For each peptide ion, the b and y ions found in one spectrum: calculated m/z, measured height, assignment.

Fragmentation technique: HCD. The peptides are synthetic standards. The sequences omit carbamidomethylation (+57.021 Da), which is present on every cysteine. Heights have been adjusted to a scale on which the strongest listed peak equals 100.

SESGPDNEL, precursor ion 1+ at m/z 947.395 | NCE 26
217.082 4 b2
304.114 3 b3
361.135 3 b4
375.187 6 y3
573.215 22 b6
587.267 84 y5
644.289 71 y6
687.258 25 b7
731.321 100 y7
816.301 99 b8
860.363 3 y8

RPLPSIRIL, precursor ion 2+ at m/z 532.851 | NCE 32
132.102 10 y1
245.186 11 y2
254.161 8 b2
349.732 8 y6(2+)
367.245 13 b3
401.287 3 y3
410.761 79 b7(2+)
454.800 4 y8(2+)
467.303 16 b8(2+)
514.371 3 y4
551.330 17 b5
664.414 17 b6
698.456 48 y6
811.540 12 y7
908.593 100 y8

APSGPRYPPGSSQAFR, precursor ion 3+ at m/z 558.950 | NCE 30
169.097 13 b2
175.119 5 y1
256.129 1 b3
322.187 2 y2
365.188 6 b7(2+)
393.224 8 y3
413.714 8 b8(2+)
425.214 4 y8(2+)
473.741 13 y9(2+)
521.283 8 y4
608.315 9 y5
681.849 14 y12(2+)
695.347 10 y6
710.360 26 y13(2+)
729.368 15 b7
752.369 17 y7
753.876 100 y14(2+)
802.402 21 y15(2+)
849.421 28 y8
946.474 4 y9

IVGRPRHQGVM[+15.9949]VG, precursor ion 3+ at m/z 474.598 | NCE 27
175.108 13 y2
213.160 2 b2
322.143 2 y3
408.751 1 b7(2+)
472.780 1 b8(2+)
501.291 10 b9(2+)
550.825 46 b10(2+)
605.317 8 y11(2+)
624.343 100 b11(2+)
654.851 6 y12(2+)
673.877 4 b12(2+)

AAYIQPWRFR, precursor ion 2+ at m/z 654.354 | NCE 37
143.081 12 b2
175.119 33 y1
306.145 100 b3
322.187 15 y2
381.214 22 y5(2+)
419.229 15 b4
445.243 9 y6(2+)
478.288 3 y3
501.785 13 y7(2+)
547.287 3 b5
583.317 20 y8(2+)
618.835 11 y9(2+)
664.368 4 y4
761.421 43 y5
889.479 14 y6
986.521 17 b8
1002.563 9 y7
1133.589 3 b9
1165.626 2 y8

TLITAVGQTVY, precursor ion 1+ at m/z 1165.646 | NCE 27
182.081 3 y1
215.139 18 b2
281.150 3 y2
328.223 17 b3
382.197 5 y3
429.271 18 b4
500.308 79 b5
510.256 7 y4
599.376 100 b6
656.398 24 b7
666.346 15 y6
737.383 8 y7
784.456 28 b8
838.430 7 y8
885.504 37 b9
951.515 2 y9
984.572 7 b10

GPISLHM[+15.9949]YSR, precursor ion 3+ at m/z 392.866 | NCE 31
155.081 80 b2
175.119 18 y1
262.151 13 y2
268.166 3 b3
355.158 100 y5(2+)
411.700 20 y6(2+)
425.214 47 y3
455.216 57 y7(2+)
511.758 28 y8(2+)
572.250 43 y4
709.309 34 y5
822.393 5 y6
909.425 9 y7

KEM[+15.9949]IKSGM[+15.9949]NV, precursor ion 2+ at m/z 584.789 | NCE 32
232.129 89 y2
258.145 52 b2
405.180 52 b3
469.228 67 b8(2+)
518.264 100 b4
523.218 33 y5
526.249 96 b9(2+)
646.359 59 b5
651.313 100 y6
764.397 74 y7
911.432 89 y8
937.448 30 b8
1040.475 100 y9

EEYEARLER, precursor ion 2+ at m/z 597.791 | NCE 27
175.119 38 y1
259.092 25 b2
304.162 5 y2
322.696 32 y5(2+)
387.217 6 y6(2+)
417.246 8 y3
468.749 100 y7(2+)
533.270 78 y8(2+)
551.198 3 b4
778.337 25 b6
891.421 11 b7
936.490 5 y7
1020.463 28 b8